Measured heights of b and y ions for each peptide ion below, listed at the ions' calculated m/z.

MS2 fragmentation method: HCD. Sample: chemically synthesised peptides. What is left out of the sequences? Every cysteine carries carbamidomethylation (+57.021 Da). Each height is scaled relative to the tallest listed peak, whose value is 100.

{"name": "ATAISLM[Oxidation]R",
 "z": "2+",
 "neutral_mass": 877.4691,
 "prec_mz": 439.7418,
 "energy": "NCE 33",
 "mass_to_charge": [173.092, 175.119, 244.129, 318.181, 322.154, 435.238, 444.245, 522.270, 635.354, 706.392, 807.439],
 "intensity": [43, 100, 7, 3, 4, 13, 3, 98, 40, 41, 3],
 "assignment": ["b2", "y1", "b3", "y5++", "y2", "y3", "b5", "y4", "y5", "y6", "y7"]}

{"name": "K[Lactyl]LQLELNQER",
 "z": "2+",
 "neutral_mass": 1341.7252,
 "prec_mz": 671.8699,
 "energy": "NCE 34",
 "mass_to_charge": [175.119, 304.162, 314.207, 432.220, 442.266, 546.263, 555.350, 659.347, 788.390, 901.474, 1029.532, 1142.616],
 "intensity": [27, 5, 31, 6, 31, 21, 2, 36, 49, 68, 100, 30],
 "assignment": ["y1", "y2", "b2", "y3", "b3", "y4", "b4", "y5", "y6", "y7", "y8", "y9"]}

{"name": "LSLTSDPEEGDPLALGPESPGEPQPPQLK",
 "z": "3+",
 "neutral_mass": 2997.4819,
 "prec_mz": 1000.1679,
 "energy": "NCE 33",
 "mass_to_charge": [147.113, 201.123, 260.197, 415.255, 485.308, 582.361, 617.314, 807.472, 993.536, 1090.589, 1144.500, 1177.621, 1403.717, 1425.674, 1460.738],
 "intensity": [18, 13, 11, 8, 10, 100, 7, 40, 9, 54, 17, 18, 18, 7, 9],
 "assignment": ["y1", "b2", "y2", "b4", "y4", "y5", "b6", "y7", "y9", "y10", "b11", "y11", "y13", "b14", "y14"]}

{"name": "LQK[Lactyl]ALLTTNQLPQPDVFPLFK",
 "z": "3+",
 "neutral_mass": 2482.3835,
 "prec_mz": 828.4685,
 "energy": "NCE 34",
 "mass_to_charge": [147.113, 242.150, 294.181, 442.266, 504.318, 513.303, 626.387, 651.386, 739.471, 962.535, 1185.657, 1187.646],
 "intensity": [100, 46, 7, 83, 39, 51, 35, 12, 19, 47, 17, 29],
 "assignment": ["y1", "b2", "y2", "b3", "y4", "b4", "b5", "y5", "b6", "y8", "y20++", "y10"]}